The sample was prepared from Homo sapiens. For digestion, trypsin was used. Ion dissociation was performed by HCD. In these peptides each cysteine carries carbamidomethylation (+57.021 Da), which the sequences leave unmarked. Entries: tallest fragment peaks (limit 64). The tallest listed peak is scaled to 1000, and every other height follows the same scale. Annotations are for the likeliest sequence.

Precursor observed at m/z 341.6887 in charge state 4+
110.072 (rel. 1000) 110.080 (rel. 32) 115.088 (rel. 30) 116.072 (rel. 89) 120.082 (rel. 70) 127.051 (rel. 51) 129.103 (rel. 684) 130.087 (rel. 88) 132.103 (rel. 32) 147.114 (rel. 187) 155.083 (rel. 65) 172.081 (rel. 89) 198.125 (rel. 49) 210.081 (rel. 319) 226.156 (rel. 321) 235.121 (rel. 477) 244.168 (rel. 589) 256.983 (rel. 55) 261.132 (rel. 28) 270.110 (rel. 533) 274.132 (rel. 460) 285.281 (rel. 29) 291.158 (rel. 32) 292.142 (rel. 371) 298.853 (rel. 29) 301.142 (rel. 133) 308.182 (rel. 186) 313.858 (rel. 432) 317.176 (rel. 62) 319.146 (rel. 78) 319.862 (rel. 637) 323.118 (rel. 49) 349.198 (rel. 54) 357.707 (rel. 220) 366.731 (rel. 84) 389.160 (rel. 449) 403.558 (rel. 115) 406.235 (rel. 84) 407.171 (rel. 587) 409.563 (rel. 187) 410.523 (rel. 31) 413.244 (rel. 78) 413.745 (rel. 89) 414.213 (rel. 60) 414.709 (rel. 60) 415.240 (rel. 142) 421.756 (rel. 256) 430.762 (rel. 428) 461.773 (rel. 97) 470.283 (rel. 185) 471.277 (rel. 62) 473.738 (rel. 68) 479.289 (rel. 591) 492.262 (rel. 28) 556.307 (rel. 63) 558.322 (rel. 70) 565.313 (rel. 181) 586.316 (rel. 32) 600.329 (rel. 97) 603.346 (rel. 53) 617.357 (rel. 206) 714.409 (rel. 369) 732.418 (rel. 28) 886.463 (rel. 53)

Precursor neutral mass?
(m/z − 1.00728) × 4 = 1362.726 Da.

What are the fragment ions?
147.114 (y1); 244.168 (y2); 366.731 (y6 2+); 430.762 (y7 2+); 479.289 (y8 2+); 319.862 (y8 3+); 565.313 (y10 2+); 409.563 (y11 3+); 235.121 (b2); 292.142 (b3); 407.171 (b4); 129.103 (y1-H2O); 130.087 (y1-NH3); 226.156 (y2-H2O); 556.307 (y10-H2O 2+); 274.132 (b3-H2O); 389.160 (b4-H2O); 155.083 (int. PG); 270.110 (int. PGD); 586.316 (int. PQRGF); 714.409 (int. PQRGFK); 110.072 (Imm-H); 120.082 (Imm-F)

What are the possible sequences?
{"HPGDPQRGFKPK": 0.99}

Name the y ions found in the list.
y1, y2, y6, y7, y8, y10 and y11.